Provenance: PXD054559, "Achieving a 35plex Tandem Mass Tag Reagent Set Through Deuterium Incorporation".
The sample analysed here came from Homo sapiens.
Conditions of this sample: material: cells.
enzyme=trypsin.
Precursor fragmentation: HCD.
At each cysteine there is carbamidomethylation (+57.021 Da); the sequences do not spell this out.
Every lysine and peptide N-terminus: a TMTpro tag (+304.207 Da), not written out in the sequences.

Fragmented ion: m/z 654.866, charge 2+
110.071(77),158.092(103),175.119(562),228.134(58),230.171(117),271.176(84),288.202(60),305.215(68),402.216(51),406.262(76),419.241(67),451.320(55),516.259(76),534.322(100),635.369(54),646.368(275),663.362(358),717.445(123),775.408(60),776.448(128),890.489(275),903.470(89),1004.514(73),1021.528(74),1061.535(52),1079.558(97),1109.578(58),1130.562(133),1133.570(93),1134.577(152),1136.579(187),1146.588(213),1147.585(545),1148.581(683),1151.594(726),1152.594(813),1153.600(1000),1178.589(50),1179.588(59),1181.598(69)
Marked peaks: y1-17 (158.092), y1 (175.119), y2-17 (271.176), y2 (288.202), cleaved tag (305.215), y3-17 (402.216), b1 (406.262), y3 (419.241), y4-17 (516.259), b2 (534.322), a3 (635.369), y5 (646.368), b3 (663.362), y6 (775.408), b4 (776.448), b5 (890.489), y7 (903.470), b6 (1021.528)
Candidates:
* TQELNMLR 99%
Calculated mass: 1307.7192 Da; Matched intensity: 32%; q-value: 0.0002; Protein: GRIP1-associated protein 1 (GRIPAP1, Q4V328); Location: 353-360; Neutral mass: 1307.717 Da